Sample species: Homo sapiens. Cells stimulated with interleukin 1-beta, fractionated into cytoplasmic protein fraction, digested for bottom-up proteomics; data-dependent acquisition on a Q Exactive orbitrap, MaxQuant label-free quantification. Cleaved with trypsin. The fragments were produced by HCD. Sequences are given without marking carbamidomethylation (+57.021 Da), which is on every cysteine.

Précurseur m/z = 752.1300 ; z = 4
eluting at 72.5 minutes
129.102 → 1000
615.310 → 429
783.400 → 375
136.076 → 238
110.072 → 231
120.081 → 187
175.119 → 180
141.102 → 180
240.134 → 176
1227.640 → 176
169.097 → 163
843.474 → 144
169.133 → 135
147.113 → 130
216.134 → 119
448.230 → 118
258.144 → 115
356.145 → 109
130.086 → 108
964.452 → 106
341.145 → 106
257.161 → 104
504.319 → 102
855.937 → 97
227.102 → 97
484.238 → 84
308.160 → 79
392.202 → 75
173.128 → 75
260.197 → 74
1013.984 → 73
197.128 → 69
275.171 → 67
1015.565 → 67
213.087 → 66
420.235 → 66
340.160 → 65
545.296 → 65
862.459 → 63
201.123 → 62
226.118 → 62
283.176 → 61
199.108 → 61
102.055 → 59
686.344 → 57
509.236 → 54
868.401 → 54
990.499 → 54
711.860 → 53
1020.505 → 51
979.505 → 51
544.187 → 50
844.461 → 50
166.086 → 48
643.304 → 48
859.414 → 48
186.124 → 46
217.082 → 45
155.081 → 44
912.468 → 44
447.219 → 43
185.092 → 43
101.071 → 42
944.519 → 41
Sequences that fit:
* APAAHPEGQLKFHPDTDDVPVPAPAGDQK (fairly high, 90%)
Modifications: none
Elemental formula: C133H201N37O43
Calculated mass: 3004.4679 Da
Mass error: +7.6 ppm
Matched intensity: 60%
Taxon: Homo sapiens
Peak identities:
129.102: y1-H2O
615.310: y6
783.400: y8
110.072: immonium H
120.081: immonium F
141.102: a2
240.134: b3
169.097: b2
147.113: y1
448.230: b5
258.144: y2-NH3
130.086: y1-NH3
964.452: b18²⁺
341.145: int. PAGD
257.161: y2-H2O
308.160: y6²⁺
392.202: y8²⁺
1013.984: b19²⁺
275.171: y2
420.235: a5
226.118: int. PAG
102.055: immonium E
686.344: y7
509.236: int. PAPAGD
544.187: int. PDTDD
643.304: b18³⁺
447.219: y4
101.071: immonium Q